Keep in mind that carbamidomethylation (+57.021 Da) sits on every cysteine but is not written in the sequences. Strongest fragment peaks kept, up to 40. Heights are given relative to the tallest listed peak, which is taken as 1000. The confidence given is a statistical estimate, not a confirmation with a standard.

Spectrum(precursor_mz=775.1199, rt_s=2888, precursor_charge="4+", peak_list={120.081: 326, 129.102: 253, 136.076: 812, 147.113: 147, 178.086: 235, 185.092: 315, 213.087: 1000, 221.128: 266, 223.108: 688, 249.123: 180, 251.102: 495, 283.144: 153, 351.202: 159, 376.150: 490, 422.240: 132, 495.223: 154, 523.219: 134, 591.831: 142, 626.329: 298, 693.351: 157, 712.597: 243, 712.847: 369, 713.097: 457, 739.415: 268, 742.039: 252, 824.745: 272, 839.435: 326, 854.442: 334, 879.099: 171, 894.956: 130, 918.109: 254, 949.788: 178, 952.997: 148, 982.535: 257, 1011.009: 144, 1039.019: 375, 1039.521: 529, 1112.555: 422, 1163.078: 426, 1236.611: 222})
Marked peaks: y1 +K (147.113), y3 +GF (351.202), y4 +A (422.240), y6 +GF (626.329), y7 +L (739.415), y8 +D (854.442), y9 +K (982.535), y11++ +TV (591.831), y15++ (839.435), y17++ +VQ (952.997), y19++ +GD (1039.019), y20++ +F (1112.555), y20+++ (742.039), y21++ +T (1163.078), y22++ +F (1236.611), y22+++ (824.745), y23+++ +Y (879.099), y25+++ +PD (949.788), y25++++ (712.597), b2 +YS (251.102), y1-H2O (129.102), y16-NH3++ (894.956), a2 (223.108), int. SP (185.092), int. PD (213.087), int. FT-CO (221.128), int. FT (249.123), int. PDY (376.150), int. PDYF (523.219), F immonium (120.081), Y immonium (136.076), y25++++ isotope (712.847), y25++++ 2nd isotope (713.097), y19++ isotope (1039.521)
Possible sequences:
1) YSPDYFTFGDVQHDKDTVKDLGFAGFK (confidence 0.99)
Modifications: none | Elemental formula: C144H201N33O44 | Share of listed intensity explained: 91% | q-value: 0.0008 | Source protein: Glucans biosynthesis protein G (mdoG, P67556) | Precursor neutral mass: 3096.450 Da | Stretches of unproven order: Y1-S2, P3-D4, G9-D10, V11-Q12, H13-D16, T17-V18, G22-F23, G25-F26

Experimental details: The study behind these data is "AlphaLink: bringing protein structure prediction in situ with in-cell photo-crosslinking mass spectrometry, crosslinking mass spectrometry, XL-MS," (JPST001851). Species: Escherichia coli. Sample details: run type: fraction series; strain: K12; material: cells; treatment: photo-leucine labelling and in-cell UV crosslinking; dose: 0.75 mM photo-leucine; time: 22 h growth; medium: M9 minimal medium with 0.2% glucose; extract: membrane fraction, crosslinked peptides enriched by SCX and SEC; fraction: SCX20_SEC6. Protein digestion was performed with trypsin. The data come from Orbitrap Fusion Lumos.